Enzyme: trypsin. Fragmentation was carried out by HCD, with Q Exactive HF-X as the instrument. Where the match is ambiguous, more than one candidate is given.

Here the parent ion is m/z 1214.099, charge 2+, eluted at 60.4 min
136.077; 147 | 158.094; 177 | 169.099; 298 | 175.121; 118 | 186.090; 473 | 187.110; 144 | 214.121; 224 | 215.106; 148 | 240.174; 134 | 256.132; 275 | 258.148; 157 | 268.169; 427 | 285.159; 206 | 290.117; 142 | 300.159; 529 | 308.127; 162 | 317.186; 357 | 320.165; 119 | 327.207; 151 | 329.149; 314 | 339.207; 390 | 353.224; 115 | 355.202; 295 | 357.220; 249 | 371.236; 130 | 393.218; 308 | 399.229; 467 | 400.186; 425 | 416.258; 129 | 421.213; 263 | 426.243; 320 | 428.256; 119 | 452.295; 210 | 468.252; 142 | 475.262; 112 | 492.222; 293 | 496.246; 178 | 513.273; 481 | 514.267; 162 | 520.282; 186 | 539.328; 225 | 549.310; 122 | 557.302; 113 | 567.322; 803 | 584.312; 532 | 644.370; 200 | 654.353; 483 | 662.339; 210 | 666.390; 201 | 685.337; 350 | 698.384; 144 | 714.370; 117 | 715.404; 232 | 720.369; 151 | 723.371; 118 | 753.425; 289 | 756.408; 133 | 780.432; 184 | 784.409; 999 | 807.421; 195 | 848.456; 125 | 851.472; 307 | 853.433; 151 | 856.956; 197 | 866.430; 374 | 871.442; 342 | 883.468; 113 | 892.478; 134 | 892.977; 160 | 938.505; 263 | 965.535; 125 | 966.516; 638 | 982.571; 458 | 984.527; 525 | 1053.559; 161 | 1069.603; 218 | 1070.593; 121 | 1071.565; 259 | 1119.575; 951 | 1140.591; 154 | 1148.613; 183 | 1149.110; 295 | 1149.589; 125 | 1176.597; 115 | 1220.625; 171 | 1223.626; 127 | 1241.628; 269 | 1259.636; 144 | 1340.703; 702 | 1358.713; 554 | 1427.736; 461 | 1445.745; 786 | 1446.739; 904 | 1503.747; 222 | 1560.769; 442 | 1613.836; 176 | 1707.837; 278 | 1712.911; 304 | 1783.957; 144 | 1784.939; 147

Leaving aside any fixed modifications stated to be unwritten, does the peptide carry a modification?
No.

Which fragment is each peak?
175.121 (y1 +R), 662.339 (y6), 866.430 (y8 +GF), 1119.575 (y11 +PGV), 1220.625 (y12 +T), 1503.747 (y15 +GPE), 1560.769 (y16 +G), 1707.837 (y17 +F), 308.127 (b3 +YSG), 421.213 (b4 +L), 520.282 (b5 +V), 720.369 (b7 +AE), 158.094 (y1-17), 290.117 (b3-18), 393.218 (a4), 136.077 (imm. Y)

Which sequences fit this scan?
  YSGLVAEFGGPETPGVGFGIGMER (very strong, 99%)
Likely interfering peptide: GVYVEHVSISSTVSPAVALDVNAL, 2+, precursor 1214.16. Ions: 317.186 (y3), 320.165 (b3), 416.258 (y4), 644.370 (y6), 685.337 (b6), 715.404 (y7), 784.409 (b7), 871.442 (b8), 982.571 (y10), 984.527 (b9), 1069.603 (y11), 1071.565 (b10), 1259.636 (b12), 1358.713 (b13), 1445.745 (b14), 1613.836 (b16), 1712.911 (b17)